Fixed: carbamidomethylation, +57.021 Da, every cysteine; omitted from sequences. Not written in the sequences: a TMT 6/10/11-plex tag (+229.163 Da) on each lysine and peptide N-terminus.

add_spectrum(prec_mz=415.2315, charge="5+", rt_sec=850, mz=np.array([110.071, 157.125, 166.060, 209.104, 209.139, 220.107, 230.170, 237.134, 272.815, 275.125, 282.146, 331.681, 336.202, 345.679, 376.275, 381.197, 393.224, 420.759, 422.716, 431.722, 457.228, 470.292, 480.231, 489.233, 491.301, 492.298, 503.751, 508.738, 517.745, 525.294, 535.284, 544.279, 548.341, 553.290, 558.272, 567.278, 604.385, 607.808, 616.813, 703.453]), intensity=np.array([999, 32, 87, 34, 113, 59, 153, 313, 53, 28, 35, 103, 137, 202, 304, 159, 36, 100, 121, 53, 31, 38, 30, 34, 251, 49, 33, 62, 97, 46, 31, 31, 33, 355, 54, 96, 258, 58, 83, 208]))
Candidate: ADHHATN(+0.98)GVVHVIDK - 98%
PTMs: deamidation on N7; Theoretical neutral mass: 2071.1216 Da; Precursor mass error: -0.2 ppm; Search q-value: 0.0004; Precursor neutral mass: 2071.121 Da; Order taken from the database: A1-H3
Peak identities: imm(H) at 110.071, int(HA) at 209.104, int(VH-CO) at 209.139, cleaved tag at 230.170, int(VH) at 237.134, int(HH) at 275.125, int(VVH) at 336.202, b4++ at 345.679, y1+ at 376.275, b5++ at 381.197, int(GVVH) at 393.224, y5++ at 420.759, b6-H2O++ at 422.716, b6++ at 431.722, b11+++ at 457.228, y6++ at 470.292, b7-H2O++ at 480.231, b7++ at 489.233, y2+ at 491.301, b8-H2O++ at 508.738, b8++ at 517.745, a3+ at 525.294, b3-H2O+ at 535.284, y8++ at 548.341, b3+ at 553.290, b9-H2O++ at 558.272, b9++ at 567.278, y3+ at 604.385, b10-H2O++ at 607.808, b10++ at 616.813, y4+ at 703.453

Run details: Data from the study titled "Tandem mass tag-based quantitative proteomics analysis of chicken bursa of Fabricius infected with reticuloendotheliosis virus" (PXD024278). The analysed material came from Gallus gallus. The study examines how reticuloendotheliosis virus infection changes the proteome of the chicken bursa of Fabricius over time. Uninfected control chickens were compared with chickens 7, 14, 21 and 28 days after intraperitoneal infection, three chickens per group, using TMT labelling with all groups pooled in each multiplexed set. Experimental condition: strain: specific-pathogen-free chicken; material: bursa of Fabricius; fraction: 5. Peptides were generated by digestion with trypsin. The instrument in this experiment was Q Exactive Plus; ions were fragmented by HCD.